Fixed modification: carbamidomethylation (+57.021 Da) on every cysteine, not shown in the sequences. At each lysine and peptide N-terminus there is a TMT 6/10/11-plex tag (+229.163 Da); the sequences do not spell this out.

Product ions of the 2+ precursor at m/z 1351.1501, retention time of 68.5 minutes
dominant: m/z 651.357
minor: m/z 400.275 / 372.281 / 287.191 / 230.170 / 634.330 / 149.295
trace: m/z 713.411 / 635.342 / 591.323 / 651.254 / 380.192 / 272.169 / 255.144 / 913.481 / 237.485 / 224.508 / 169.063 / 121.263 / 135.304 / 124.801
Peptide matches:
- GIPSEAESFTTLSCEPDPPNAPR, probability 0.90
Share of listed intensity explained: 85%
Cleavages seen: 5 of 22
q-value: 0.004
Source protein: Fibronectin type-III domain-containing protein 3A (Fndc3a, Q8BX90)
Location: 356-378
Fragment assignments: 230.170 -> tag ion, 255.144 -> y2-NH3, 272.169 -> y2, 287.191 -> b1, 372.281 -> a2, 380.192 -> int(PPNA), 400.275 -> b2, 634.330 -> y6-NH3, 651.357 -> y6, 913.481 -> b7

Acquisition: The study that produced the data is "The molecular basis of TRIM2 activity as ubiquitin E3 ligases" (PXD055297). Organisms in this study: Homo sapiens and Mus musculus. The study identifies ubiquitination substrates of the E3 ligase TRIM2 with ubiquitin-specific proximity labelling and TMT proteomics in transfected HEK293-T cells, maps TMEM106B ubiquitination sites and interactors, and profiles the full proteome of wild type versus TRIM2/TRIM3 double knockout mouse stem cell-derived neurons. Recorded for this sample: method: TMT isobaric labelling, high pH reversed-phase fractionation, nanoLC-MS/MS DDA; fraction: fraction 7. The enzyme used for digestion was trypsin. The fragments were produced by HCD.